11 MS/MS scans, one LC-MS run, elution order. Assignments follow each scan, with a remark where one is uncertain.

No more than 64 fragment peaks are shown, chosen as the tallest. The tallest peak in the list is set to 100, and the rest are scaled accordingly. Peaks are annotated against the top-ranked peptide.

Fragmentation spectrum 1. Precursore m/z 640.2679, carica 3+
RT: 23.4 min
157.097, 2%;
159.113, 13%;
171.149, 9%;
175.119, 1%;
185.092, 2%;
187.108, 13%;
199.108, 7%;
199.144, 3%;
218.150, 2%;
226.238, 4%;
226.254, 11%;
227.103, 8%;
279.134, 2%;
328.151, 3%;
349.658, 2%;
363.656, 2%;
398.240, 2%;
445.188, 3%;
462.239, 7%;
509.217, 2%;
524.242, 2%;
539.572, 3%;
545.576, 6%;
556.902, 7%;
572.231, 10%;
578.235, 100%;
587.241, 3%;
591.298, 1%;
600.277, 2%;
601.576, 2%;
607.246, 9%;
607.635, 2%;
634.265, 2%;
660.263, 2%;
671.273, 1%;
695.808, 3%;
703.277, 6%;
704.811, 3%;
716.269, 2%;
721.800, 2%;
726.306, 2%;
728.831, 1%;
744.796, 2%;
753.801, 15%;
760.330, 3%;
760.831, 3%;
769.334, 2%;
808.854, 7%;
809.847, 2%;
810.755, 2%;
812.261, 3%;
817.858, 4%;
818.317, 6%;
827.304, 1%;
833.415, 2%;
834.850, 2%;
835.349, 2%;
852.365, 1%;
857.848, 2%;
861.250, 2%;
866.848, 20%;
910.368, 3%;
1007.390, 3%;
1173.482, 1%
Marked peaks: y_2 +AK at 218.150 | y_4 +PM(+15.99) at 462.239 | y_6 +SS(+79.97) at 716.269 | y_8 +YQ at 1007.390 | y_12²⁺ at 703.277 | y_13²⁺ +T at 753.801 | y_14²⁺ +E at 818.317 | y_15²⁺ +P at 866.848 | y_15³⁺ at 578.235 | y_16²⁺ +S at 910.368 | b_2 +VS at 187.108 | y_4-CH4SO at 398.240 | y_7-NH3 at 827.304 | y_10-H2O²⁺ at 607.246 | y_13-H3PO4²⁺ at 704.811 | y_13-CH4SO²⁺ at 721.800 | y_13-H2O²⁺ at 744.796 | y_14-H3PO4²⁺ at 769.334 | y_15-H3PO4²⁺ at 817.858 | y_15-CH4SO²⁺ at 834.850 | y_15-H2O²⁺ at 857.848 | a_2 at 159.113 | p-H2O³⁺ at 634.265 | int. PET at 328.151 | y_15-CH4SO²⁺+i at 835.349
Suggested sequence: VSPETSSSHYQSS(+79.97)PM(+15.99)AK [more likely than not]; alternatively VSPETSSSHYQS(+79.97)SPM(+15.99)AK [less likely]
Too few site-determining ions to place the modification firmly.

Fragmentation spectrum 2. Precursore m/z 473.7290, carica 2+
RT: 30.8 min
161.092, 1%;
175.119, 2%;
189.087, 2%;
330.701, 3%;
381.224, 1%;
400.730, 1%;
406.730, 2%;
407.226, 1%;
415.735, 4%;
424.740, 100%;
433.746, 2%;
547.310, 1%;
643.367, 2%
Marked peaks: y_1 +R at 175.119 | b_2 +ST at 189.087 | y_4-H3PO4 at 547.310 | y_5-H3PO4²⁺ at 330.701 | y_6-H3PO4²⁺ at 381.224 | a_2 at 161.092 | p-H3PO4²⁺ at 424.740
Suggested sequence: STIS(+79.97)FRR [almost certain]

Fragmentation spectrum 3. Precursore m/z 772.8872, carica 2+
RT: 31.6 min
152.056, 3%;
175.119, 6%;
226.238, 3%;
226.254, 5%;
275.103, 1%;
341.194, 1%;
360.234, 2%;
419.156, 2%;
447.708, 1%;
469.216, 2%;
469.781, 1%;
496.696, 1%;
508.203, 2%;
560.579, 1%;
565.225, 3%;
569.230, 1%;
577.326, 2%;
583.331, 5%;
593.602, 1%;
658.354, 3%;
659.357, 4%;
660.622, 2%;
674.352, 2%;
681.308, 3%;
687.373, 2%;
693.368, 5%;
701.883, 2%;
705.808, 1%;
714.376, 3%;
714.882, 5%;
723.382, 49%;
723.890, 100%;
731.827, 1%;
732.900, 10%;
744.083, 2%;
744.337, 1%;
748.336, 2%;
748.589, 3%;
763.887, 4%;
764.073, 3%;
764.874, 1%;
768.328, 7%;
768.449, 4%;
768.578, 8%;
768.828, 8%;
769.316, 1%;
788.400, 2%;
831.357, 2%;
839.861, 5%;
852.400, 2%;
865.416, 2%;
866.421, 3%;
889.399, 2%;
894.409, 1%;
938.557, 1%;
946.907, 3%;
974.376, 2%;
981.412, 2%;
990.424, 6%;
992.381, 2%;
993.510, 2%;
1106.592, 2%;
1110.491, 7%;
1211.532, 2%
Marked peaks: y_1 +R at 175.119 | y_6 at 693.368 | y_8 +GD at 865.416 | y_9 +K at 993.510 | y_10 +L at 1106.592 | b_7 at 852.400 | b_3-H3PO4 at 341.194 | p-H3PO4²⁺ at 723.890
Suggested sequence: T(+79.97)RTLKGDSQFGVR [more likely than not]; alternatively TRT(+79.97)LKGDSQFGVR [less likely]
Too few site-determining ions to place the modification firmly.

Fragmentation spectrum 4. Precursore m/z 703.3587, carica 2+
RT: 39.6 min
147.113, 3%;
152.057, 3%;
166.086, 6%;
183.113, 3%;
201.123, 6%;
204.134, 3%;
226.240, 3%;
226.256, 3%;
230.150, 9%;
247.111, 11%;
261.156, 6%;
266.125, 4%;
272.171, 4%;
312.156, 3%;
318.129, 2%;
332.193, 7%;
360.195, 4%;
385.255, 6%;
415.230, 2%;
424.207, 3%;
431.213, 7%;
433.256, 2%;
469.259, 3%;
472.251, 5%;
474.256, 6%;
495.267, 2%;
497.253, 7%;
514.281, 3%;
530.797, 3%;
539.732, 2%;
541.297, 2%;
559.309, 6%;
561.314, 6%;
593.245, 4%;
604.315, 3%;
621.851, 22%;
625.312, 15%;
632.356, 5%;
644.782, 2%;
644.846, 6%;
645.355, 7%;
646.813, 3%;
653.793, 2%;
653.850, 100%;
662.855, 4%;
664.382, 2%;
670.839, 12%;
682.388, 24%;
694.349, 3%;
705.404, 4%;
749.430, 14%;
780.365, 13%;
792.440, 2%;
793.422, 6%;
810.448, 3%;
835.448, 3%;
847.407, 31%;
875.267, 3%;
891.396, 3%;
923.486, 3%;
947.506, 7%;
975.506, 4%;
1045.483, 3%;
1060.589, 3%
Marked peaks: y_3 +PLR at 385.255 | y_7 at 847.407 | y_7²⁺ at 424.207 | y_8 +K at 975.506 | y_11²⁺ +SET at 646.813 | b_2 +IS at 201.123 | b_4 +ET at 431.213 | b_5 +K at 559.309 | y_7-H3PO4 at 749.430 | b_2-H2O at 183.113 | b_3-H2O at 312.156 | b_5-H2O at 541.297 | b_9-H3PO4 at 923.486 | p-H2O²⁺ at 694.349 | int. SET at 318.129
Suggested sequence: ISETKPPTS(+79.97)PLR [more likely than not]; alternatively ISETKPPT(+79.97)SPLR [less likely]
Too few site-determining ions to place the modification firmly.

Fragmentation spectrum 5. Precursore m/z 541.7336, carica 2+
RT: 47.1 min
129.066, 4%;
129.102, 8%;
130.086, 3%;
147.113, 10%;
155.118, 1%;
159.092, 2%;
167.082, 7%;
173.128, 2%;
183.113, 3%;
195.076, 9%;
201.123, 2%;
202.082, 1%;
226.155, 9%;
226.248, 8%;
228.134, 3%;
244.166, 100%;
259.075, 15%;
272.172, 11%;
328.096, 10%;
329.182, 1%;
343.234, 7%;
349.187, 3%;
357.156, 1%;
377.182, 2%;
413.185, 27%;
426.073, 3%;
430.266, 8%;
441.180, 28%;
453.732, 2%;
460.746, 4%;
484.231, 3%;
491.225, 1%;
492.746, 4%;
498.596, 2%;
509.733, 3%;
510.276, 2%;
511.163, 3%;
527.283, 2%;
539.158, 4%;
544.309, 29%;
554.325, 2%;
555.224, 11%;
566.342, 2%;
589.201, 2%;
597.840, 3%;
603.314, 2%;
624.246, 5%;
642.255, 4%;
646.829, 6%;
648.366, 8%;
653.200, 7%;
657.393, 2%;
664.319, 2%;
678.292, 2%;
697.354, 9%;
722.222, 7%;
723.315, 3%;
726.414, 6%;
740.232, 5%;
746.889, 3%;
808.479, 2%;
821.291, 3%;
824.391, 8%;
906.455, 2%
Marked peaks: y_1 +K at 147.113 | y_2 +P at 244.166 | y_3 +V at 343.234 | y_4 +S at 430.266 | y_5 +N at 544.309 | y_6 +I at 657.393 | y_7 +S(+79.97) at 824.391 | b_2 +(-17.03)-QM(+15.99) at 259.075 | b_3 +S(+79.97) at 426.073 | b_4 +I at 539.158 | b_5 +N at 653.200 | b_6 +S at 740.232 | y_1-H2O at 129.102 | y_1-NH3 at 130.086 | y_2-H2O at 226.155 | y_5-NH3 at 527.283 | y_7-H3PO4 at 726.414 | b_2-CH4SO at 195.076 | b_3-H3PO4 at 328.096 | b_4-H3PO4 at 441.180 | b_5-H3PO4 at 555.224 | b_5-CH4SO at 589.201 | b_6-H3PO4 at 642.255 | b_6-H2O at 722.222 | b_7-H2O at 821.291 | a_4 at 511.163 | p-H3PO4²⁺ at 492.746 | p-CH4SO²⁺ at 509.733 | int. NS at 202.082 | int. IN at 228.134
Suggested sequence: (-17.03)-QM(+15.99)S(+79.97)INSVPK [almost certain]

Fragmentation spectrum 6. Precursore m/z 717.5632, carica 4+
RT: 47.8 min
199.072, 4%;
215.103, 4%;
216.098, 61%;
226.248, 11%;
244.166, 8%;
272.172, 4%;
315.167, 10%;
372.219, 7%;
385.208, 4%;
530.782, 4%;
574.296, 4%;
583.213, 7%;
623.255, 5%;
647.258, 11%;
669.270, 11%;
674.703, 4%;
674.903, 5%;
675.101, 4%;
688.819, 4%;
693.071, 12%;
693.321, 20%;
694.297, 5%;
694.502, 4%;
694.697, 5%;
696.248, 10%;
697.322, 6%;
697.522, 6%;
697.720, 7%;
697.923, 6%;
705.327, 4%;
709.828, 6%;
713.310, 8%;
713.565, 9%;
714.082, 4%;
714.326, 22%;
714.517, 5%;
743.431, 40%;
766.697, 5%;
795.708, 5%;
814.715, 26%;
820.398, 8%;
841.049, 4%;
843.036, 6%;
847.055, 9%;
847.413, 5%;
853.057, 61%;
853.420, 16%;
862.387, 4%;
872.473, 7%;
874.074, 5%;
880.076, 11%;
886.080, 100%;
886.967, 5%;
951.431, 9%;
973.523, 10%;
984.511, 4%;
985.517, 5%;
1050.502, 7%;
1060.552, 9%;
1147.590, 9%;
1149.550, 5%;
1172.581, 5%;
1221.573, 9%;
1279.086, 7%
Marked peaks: y_2 +PK at 244.166 | y_5 +DGS(+79.97) at 583.213 | b_12²⁺ at 714.326 | b_12-H2O²⁺ at 705.327 | p-H3PO4⁴⁺ at 693.071 | p-NH3⁴⁺ at 713.310 | p-H3PO4⁴⁺+i at 693.321 | p-NH3⁴⁺+i at 713.565
Suggested sequence: KSEIC(+57.02)VDDTELHEKEEENVDGS(+79.97)PK [about even]

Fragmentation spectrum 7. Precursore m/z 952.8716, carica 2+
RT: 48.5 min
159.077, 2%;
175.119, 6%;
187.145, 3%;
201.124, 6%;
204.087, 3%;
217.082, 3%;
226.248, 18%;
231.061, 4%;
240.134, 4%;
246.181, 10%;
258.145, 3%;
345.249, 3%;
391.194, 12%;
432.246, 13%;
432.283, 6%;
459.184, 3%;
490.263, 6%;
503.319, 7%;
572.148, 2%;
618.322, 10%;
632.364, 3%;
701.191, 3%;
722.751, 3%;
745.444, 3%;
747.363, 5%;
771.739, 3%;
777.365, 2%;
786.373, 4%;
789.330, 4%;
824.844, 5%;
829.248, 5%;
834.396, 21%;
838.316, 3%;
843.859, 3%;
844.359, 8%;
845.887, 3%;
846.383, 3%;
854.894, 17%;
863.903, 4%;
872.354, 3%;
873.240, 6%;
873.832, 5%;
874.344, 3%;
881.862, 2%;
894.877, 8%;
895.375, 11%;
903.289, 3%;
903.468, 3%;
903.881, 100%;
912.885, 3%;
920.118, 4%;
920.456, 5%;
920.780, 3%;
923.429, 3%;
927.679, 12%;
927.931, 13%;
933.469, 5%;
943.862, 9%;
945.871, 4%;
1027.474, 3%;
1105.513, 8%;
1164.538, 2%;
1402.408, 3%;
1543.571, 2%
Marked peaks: y_2 +VK at 246.181 | y_3 +V at 345.249 | y_4 +S at 432.283 | y_5 +A at 503.319 | y_6 +E at 632.364 | y_7 +L at 745.444 | y_9 +S(+79.97)D at 1027.474 | y_10 +H at 1164.538 | y_14²⁺ at 838.316 | y_15²⁺ +A at 873.832 | b_2 +SA at 159.077 | b_5 +AND at 459.184 | b_12 at 1402.408 | y_13-H2O at 1543.571 | y_14-H3PO4²⁺ at 789.330 | y_15-H3PO4²⁺ at 824.844 | b_14-H2O²⁺ at 771.739 | p-H3PO4²⁺ at 903.881 | p-H2O²⁺ at 943.862 | int. ASV-H2O at 240.134 | int. ASV at 258.145
Suggested sequence: SAANDS(+79.97)DHS(+79.97)DLEASVVK [almost certain]

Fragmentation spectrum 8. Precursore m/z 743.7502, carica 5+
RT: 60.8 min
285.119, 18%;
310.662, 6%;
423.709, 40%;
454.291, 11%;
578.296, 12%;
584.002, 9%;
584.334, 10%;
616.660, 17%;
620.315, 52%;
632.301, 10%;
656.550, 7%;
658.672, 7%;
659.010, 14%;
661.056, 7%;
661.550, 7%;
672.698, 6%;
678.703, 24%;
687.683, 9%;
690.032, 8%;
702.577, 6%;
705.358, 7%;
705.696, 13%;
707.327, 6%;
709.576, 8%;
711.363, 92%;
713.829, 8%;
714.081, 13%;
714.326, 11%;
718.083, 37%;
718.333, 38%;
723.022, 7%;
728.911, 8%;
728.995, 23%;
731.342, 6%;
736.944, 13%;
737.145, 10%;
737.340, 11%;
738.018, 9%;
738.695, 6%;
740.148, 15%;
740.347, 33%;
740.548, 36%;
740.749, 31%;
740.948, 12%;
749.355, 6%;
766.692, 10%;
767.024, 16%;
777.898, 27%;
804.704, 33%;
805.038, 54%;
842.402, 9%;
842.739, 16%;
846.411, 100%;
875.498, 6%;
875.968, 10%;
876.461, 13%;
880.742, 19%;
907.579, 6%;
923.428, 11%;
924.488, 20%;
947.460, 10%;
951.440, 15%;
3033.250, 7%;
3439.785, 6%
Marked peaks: y_5 at 620.315 | y_5²⁺ at 310.662 | y_6 +E at 749.355 | y_7 +P at 846.411 | y_7²⁺ at 423.709 | y_8 +T at 947.460 | b_19³⁺ at 728.995 | b_20³⁺ +L at 766.692 | b_21³⁺ +N at 804.704 | b_22³⁺ +L at 842.402 | b_23³⁺ +D at 880.742 | b_24³⁺ +Q at 923.428 | y_6-H2O at 731.342 | p-H2O⁵⁺ at 740.148 | p-NH3⁵⁺ at 740.347 | p-NH3⁵⁺+i at 740.548 | p-NH3⁵⁺+2i at 740.749 | p-NH3⁵⁺+3i at 740.948 | b_20³⁺+i at 767.024 | b_21³⁺+i at 805.038 | b_22³⁺+i at 842.739
Suggested sequence: LLHGLNSHSHRHS(+79.97)PNSQSDLNLDQTPEPSFNR [about even]; alternatively LLHGLNS(+79.97)HSHRHSPNSQSDLNLDQTPEPSFNR [less likely]; alternatively LLHGLNSHS(+79.97)HRHSPNSQSDLNLDQTPEPSFNR [less likely]; alternatively LLHGLNSHSHRHSPNSQS(+79.97)DLNLDQTPEPSFNR [less likely]
Too few site-determining ions to place the modification firmly.

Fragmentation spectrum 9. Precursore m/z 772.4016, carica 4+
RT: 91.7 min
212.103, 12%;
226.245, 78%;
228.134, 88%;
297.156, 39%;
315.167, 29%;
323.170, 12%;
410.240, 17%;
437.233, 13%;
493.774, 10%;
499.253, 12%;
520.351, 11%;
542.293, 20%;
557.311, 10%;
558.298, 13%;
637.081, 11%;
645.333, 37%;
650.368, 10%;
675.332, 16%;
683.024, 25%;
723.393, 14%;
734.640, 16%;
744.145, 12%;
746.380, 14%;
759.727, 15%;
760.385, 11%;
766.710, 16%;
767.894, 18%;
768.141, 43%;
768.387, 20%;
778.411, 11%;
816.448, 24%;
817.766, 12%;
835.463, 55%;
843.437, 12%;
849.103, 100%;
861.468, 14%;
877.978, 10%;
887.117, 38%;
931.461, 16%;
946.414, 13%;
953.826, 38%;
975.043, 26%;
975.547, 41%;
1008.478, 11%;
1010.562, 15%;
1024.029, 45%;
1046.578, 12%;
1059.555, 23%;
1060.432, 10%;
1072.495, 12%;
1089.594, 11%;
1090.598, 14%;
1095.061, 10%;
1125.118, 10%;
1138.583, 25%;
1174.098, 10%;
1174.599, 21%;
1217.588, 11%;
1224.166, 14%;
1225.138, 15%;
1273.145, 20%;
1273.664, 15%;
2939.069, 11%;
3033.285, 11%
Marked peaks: y_4 at 520.351 | y_7 +PED at 861.468 | y_14²⁺ at 835.463 | y_14³⁺ at 557.311 | y_17²⁺ +PVT(+79.97) at 1024.029 | y_17³⁺ at 683.024 | y_18²⁺ +A at 1059.555 | y_19²⁺ +A at 1095.061 | y_20²⁺ +S at 1138.583 | y_21²⁺ +A at 1174.098 | y_23²⁺ +PT at 1273.145 | y_23³⁺ at 849.103 | y_24³⁺ +N at 887.117 | y_26³⁺ +SL at 953.826 | b_2 +NL at 228.134 | b_3 +S at 315.167 | b_5 +LN at 542.293 | y_17-H3PO4²⁺ at 975.043 | y_18-H3PO4²⁺ at 1010.562 | y_20-H3PO4²⁺ at 1089.594 | y_21-H3PO4²⁺ at 1125.118 | y_23-H3PO4²⁺ at 1224.166 | b_3-H2O at 297.156 | b_4-H2O at 410.240 | p-H2O⁴⁺ at 767.894 | p-NH3⁴⁺ at 768.141 | int. NP at 212.103 | int. PTASAA at 499.253 | p-NH3⁴⁺+i at 768.387 | y_17-H3PO4²⁺+i at 975.547 | y_21²⁺+i at 1174.599
Suggested sequence: NLSLNPTASAAPVT(+79.97)PPKKDDKPEDILFK [highly likely]

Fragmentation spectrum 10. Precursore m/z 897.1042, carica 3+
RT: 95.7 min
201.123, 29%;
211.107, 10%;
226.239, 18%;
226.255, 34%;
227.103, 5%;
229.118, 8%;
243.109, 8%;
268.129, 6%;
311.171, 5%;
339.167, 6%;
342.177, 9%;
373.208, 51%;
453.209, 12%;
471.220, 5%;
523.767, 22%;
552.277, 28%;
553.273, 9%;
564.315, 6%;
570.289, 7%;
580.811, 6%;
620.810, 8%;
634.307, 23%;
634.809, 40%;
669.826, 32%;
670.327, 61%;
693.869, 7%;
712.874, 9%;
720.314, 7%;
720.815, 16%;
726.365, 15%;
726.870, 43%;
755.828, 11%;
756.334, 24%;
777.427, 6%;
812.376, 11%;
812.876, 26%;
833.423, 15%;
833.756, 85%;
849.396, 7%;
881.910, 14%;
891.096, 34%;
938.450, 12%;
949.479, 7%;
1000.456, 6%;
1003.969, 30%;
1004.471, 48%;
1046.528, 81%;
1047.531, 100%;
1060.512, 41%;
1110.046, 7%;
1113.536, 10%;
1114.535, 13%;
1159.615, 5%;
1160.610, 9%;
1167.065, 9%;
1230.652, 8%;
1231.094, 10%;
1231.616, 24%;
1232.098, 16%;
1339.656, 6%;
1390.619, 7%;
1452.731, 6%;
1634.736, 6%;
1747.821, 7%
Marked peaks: y_3 +PEK at 373.208 | y_8 at 949.479 | y_16²⁺ at 881.910 | y_17²⁺ +I at 938.450 | y_18²⁺ +M at 1003.969 | y_19²⁺ +I at 1060.512 | y_20²⁺ +V at 1110.046 | y_21²⁺ +N at 1167.065 | y_23²⁺ +GA at 1231.094 | b_2 +EV at 229.118 | b_5 +GAN at 471.220 | b_6 +V at 570.289 | b_19²⁺ at 1000.456 | b_2-H2O at 211.107 | b_3-H2O at 268.129 | b_4-H2O at 339.167 | b_5-H2O at 453.209 | b_6-H2O at 552.277 | a_2 at 201.123 | p-H2O³⁺ at 891.096 | int. GAN at 243.109 | int. VGAN at 342.177 | y_18²⁺+i at 1004.471
Suggested sequence: EVGANVIMISQASSEHSVC(+57.02)FAVPEK [highly likely]

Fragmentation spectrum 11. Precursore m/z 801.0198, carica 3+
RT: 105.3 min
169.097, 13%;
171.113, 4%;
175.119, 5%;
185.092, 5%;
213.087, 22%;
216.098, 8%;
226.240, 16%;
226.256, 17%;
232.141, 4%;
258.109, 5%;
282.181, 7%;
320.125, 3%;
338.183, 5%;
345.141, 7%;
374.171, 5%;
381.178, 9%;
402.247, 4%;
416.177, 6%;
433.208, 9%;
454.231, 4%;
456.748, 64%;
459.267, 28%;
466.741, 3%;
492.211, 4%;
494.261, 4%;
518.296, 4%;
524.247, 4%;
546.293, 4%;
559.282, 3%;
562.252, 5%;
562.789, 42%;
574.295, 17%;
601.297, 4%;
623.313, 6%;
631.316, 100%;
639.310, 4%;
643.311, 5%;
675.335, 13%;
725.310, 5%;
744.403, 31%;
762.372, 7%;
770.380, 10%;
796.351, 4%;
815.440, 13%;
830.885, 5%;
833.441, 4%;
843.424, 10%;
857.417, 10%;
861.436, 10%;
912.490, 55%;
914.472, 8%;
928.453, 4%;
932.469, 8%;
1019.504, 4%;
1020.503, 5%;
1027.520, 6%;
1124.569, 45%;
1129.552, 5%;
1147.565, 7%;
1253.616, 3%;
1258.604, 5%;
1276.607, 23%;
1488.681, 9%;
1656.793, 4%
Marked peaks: y_1 +R at 175.119 | y_2 +Y at 338.183 | y_4 +AD at 524.247 | y_5 +V at 623.313 | y_6 +F at 770.380 | y_7 +S at 857.417 | y_8 +A at 928.453 | b_9 at 1020.503 | b_6-H2O at 643.311
Suggested sequence: TSVPFEPVYS(+79.97)DGNASFVADYR [about even]; alternatively TS(+79.97)VPFEPVYSDGNASFVADYR [less likely]; alternatively T(+79.97)SVPFEPVYSDGNASFVADYR [less likely]
Too few site-determining ions to place the modification firmly.

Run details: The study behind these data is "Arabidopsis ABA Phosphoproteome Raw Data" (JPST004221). The sample under study is from Arabidopsis thaliana. Recorded for this sample: strain: Col-0; genotype: wild type; material: shoot; treatment: abscisic acid (ABA); dose: 50 µM; time: 90 min; extract: phosphopeptide enrichment (HAMMOC). Proteolysis was carried out with trypsin. For these measurements the instrument was Q Exactive and fragmentation was done by HCD.